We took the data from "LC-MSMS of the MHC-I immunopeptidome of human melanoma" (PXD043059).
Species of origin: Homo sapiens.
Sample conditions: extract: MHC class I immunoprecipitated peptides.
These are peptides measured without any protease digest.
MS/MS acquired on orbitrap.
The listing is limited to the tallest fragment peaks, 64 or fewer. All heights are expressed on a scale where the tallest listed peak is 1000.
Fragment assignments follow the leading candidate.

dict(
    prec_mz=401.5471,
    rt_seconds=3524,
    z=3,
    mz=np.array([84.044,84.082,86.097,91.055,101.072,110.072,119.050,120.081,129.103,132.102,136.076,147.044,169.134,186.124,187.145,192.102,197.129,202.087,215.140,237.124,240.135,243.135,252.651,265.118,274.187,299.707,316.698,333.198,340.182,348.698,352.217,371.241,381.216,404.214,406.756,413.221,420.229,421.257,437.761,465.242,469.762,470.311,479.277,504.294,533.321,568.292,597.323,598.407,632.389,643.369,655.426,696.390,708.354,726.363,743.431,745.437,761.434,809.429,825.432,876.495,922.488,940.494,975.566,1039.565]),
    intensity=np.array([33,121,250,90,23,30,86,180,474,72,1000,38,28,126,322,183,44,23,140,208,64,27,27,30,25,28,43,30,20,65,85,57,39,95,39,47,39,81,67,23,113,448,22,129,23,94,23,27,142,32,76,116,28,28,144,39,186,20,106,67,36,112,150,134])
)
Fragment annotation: 274.187 -> y2, 421.257 -> y3, 568.292 -> y4, 696.390 -> y5, 348.698 -> y5++, 825.432 -> y6, 413.221 -> y6++, 469.762 -> y7++, 1039.565 -> y8, 265.118 -> b2, 504.294 -> y4-CH4SO, 632.389 -> y5-CH4SO, 316.698 -> y5-CH4SO++, 340.182 -> y5-NH3++, 761.434 -> y6-CH4SO, 404.214 -> y6-H2O++, 437.761 -> y7-CH4SO++, 975.566 -> y8-CH4SO, 237.124 -> a2, 84.044 -> imm. E-H2O, 84.082 -> imm. K-NH3, 86.097 -> imm. L/I, 120.081 -> imm. F, 136.076 -> imm. Y
Proposed sequence: YTLEKM[Oxidation]FRV
Conf.: 0.99
Runners-up: none found
Monoisotopic mass: 1201.6165 Da; Precursor mass error: +2.4 ppm; Matched intensity: 51%; Backbone bonds with an ion: 7 of 8; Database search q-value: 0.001; Precursor neutral mass: 1201.619 Da; Order not shown by the fragments: R8-V9